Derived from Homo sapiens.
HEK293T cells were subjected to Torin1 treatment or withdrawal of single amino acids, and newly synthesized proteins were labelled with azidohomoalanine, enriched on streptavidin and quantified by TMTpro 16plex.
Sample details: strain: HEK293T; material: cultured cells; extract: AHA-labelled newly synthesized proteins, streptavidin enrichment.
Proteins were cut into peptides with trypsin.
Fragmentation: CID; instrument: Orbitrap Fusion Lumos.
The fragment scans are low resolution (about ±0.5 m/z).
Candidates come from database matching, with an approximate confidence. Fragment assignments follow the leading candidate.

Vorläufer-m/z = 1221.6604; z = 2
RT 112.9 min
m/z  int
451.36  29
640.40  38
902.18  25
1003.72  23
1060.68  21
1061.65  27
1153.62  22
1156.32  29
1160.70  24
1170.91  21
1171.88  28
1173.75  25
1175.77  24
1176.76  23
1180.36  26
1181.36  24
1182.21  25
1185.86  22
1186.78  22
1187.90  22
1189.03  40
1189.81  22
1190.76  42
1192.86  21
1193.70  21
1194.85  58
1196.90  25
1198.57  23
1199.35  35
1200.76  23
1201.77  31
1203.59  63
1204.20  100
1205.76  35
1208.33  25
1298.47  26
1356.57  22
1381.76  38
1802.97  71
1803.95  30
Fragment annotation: y(1) +K[+304.2071] at 451.36 | y(8) at 1153.62 | y(10) +VE at 1381.76 | y(14) at 1802.97 | y(14)++ at 902.18 | b(3) +[+304.2071]-MGF at 640.40 | b(7) at 1061.65 | b(8) +V at 1160.70 | y(14) isotope at 1803.95
ID: [+304.2071]-MGFPPNIVESAAENMVK[+304.2071]
ID confidence: 90%
Other possibilities: none close
Molecular formula: C96[13C]14H178N22[15N]4O31S2
Error: +4.9 ppm
Intensity explained: 24%
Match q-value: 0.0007
Protein match: Succinate--CoA ligase [ADP-forming] subunit beta, mitochondrial (SUCLA2, Q9P2R7)
Position in protein: 226-242
Order not shown by the fragments: M1-F3, P4-I7, S10-V16